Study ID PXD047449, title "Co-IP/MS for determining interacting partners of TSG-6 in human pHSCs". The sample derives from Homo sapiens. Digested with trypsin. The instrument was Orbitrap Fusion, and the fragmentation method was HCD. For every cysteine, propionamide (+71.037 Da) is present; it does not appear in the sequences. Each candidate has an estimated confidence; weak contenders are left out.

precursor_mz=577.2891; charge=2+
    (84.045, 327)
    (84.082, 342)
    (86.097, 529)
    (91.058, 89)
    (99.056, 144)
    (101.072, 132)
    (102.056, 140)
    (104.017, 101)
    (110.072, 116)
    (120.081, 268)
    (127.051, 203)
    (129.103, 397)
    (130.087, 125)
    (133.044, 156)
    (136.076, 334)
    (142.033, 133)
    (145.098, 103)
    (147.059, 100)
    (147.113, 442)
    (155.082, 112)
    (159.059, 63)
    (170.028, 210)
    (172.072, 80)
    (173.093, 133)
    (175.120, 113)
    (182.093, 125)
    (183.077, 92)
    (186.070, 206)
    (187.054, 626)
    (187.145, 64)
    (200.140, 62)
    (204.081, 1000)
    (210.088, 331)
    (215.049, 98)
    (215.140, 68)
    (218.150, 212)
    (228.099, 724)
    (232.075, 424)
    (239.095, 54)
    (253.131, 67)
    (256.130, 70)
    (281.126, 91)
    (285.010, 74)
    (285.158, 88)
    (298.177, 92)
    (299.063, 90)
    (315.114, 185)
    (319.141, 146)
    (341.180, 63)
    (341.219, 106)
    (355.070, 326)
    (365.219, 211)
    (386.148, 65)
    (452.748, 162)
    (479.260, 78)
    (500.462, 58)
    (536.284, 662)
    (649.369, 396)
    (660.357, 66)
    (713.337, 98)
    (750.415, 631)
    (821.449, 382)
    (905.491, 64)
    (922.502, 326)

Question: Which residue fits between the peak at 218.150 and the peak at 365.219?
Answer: They sit 147.069 apart, and that matches phenylalanine (F) (residue mass 147.068).

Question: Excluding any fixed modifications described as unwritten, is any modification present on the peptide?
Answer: No.

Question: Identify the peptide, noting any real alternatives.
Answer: GCTATLGNFAK, 0.99

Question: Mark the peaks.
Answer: {"immonium K-17": 84.082, "immonium L/I": 86.097, "immonium F": 120.081, "y1-18": 129.103, "y1-17": 130.087, "internal TA-28": 145.098, "y1": 147.113, "internal TA-18": 155.082, "internal GN": 172.072, "internal TA": 173.093, "internal TL-28": 187.145, "y2-18": 200.140, "a2": 204.081, "internal TL": 215.140, "y2": 218.150, "b2": 232.075, "internal LGN": 285.158, "b3-18": 315.114, "internal GNF": 319.141, "y3": 365.219, "b4-18": 386.148, "y9-18^2": 452.748, "y4": 479.260, "y5": 536.284, "y6": 649.369, "y7": 750.415, "y8": 821.449, "y9": 922.502}